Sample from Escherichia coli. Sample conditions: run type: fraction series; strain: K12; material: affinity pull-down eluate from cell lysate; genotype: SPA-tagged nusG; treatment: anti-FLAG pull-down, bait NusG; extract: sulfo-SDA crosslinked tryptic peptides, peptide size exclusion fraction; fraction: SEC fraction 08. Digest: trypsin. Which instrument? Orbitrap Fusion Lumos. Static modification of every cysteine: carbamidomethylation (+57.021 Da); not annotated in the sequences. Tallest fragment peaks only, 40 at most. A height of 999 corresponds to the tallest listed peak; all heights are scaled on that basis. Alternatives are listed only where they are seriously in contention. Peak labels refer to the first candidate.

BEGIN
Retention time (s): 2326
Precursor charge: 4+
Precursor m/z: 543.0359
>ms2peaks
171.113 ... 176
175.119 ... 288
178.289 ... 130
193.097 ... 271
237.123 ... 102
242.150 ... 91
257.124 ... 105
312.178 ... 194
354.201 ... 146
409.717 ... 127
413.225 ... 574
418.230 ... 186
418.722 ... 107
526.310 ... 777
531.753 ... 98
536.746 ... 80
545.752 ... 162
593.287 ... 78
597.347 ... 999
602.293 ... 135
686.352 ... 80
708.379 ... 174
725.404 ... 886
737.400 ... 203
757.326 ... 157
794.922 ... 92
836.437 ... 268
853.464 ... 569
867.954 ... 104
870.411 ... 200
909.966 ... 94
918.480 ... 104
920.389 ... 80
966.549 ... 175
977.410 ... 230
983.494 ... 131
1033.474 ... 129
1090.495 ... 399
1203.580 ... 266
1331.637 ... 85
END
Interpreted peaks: y1 +R = 175.119 | y2 +H = 312.178 | y3 +T = 413.225 | y4 +L = 526.310 | y5 +A = 597.347 | y6 +Q = 725.404 | y7 +Q = 853.464 | y8 +L = 966.549 | y12^2 = 737.400 | y14^2 +FN = 867.954 | y15^2 +T = 918.480 | b2 +LG = 171.113 | b9 = 1090.495 | b9^2 = 545.752 | b10 +L = 1203.580 | b10^2 = 602.293 | y6-17 = 708.379 | y6-18^2 = 354.201 | y7-17 = 836.437 | y7-18^2 = 418.230 | y7-17^2 = 418.722 | y15-17^2 = 909.966 | b9-18^2 = 536.746 | b10-18^2 = 593.287 | internal-LQ = 242.150 | internal-QQ = 257.124
Ranked matches:
1) LGYTFNHQELLQQALTHR, 0.99
Matched intensity: 79%; Neutral mass: 2168.114 Da; Order not shown by the fragments: L1-G2, F5-N6, H7-E9